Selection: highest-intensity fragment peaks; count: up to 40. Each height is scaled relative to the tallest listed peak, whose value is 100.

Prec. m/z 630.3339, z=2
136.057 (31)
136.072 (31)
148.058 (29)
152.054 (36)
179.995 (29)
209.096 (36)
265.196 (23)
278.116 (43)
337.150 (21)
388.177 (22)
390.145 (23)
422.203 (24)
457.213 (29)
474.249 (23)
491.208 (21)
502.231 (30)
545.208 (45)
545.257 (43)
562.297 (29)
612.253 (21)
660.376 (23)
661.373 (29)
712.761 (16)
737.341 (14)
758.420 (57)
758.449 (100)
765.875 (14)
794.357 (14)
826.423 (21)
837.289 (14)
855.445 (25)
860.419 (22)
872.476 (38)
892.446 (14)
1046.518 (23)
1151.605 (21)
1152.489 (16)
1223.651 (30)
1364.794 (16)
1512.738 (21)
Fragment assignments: 562.297 -> y4, 661.373 -> y5, 758.420 -> y6, 872.476 -> y7, 502.231 -> b4, 826.423 -> b7, 855.445 -> y7-NH3
Candidate: [Gln->pyro-Glu]-QLYNPVQWTK
How sure: 99%
Other candidates: none
Mass error: +14.8 ppm
Taxon: Escherichia coli
Residues whose order the peaks leave open: Q1-Y3, W8-K10

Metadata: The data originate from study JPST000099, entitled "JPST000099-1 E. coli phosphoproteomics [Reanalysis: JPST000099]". Source species: Escherichia coli. Sample conditions: extract: phosphopeptide enrichment. Proteins were subjected to digestion with trypsin. Spectra were acquired on TripleTOF 5600.